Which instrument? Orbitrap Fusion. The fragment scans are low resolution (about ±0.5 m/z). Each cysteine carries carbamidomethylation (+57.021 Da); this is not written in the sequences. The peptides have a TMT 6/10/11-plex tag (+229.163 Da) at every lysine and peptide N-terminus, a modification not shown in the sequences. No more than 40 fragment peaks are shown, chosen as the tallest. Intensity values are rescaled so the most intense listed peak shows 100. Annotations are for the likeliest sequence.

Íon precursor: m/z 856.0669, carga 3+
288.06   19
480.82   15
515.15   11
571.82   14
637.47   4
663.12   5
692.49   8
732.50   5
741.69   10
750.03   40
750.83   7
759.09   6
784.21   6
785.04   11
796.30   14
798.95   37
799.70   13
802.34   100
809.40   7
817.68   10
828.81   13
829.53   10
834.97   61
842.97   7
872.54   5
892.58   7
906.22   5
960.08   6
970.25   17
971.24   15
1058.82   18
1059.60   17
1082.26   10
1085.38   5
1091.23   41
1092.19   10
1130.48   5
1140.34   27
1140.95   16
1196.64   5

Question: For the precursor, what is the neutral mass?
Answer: 2565.179 Da, where the mass equals 3 times (m/z − 1.00728).

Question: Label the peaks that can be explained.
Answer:
288.06,y2 +LR
637.47,y5 +SM(ox)D
784.21,y6 +F
970.25,y8 +GE
1085.38,y9 +D
480.82,b6++
741.69,b10++
798.95,b11++ +D
1082.26,b16++
1140.34,b17++ +D
515.15,b7-H3PO4++
571.82,b8-H3PO4++
692.49,b10-H3PO4++
732.50,b10-H2O++
750.03,b11-H3PO4++
842.97,b13-H3PO4++
960.08,b15-H3PO4++
1091.23,b17-H3PO4++

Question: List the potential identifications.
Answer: CSVIRDS(ph)LLQDGEFSM(ox)DLR, 85%; or CS(ph)VIRDSLLQDGEFSM(ox)DLR, 15%
The site of the modification is ambiguous.

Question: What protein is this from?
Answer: Profilin-1 (PFN1, P07737), residues 71 to 89.

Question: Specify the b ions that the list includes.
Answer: b6, b10, b11, b16 and b17.

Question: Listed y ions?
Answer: y2, y5, y6, y8 and y9.